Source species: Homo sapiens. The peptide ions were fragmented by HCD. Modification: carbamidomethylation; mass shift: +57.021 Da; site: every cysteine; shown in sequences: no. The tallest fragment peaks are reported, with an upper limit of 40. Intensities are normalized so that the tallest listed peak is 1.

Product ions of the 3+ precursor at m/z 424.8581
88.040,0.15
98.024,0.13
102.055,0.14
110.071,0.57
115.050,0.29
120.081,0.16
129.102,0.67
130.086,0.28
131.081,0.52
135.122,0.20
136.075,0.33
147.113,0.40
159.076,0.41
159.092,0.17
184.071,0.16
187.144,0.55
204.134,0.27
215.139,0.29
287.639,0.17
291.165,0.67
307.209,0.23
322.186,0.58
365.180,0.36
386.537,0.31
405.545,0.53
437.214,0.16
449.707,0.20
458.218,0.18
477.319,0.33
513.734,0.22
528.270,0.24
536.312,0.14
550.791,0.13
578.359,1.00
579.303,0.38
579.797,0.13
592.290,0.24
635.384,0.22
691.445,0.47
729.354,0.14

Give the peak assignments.
147.113: y1 +K
204.134: y2 +G
291.165: y3 +S
592.290: y6 +DSV
729.354: y7 +H
365.180: y7 2+
458.218: y8 2+ +W
129.102: y1-H2O
130.086: y1-NH3
449.707: y8-NH3 2+
513.734: y9-H2O 2+
88.040: D immonium
102.055: E immonium
110.071: H immonium
159.092: W immonium

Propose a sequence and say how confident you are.
NNEWHDSVSGK
How sure: firm
Competing matches: none found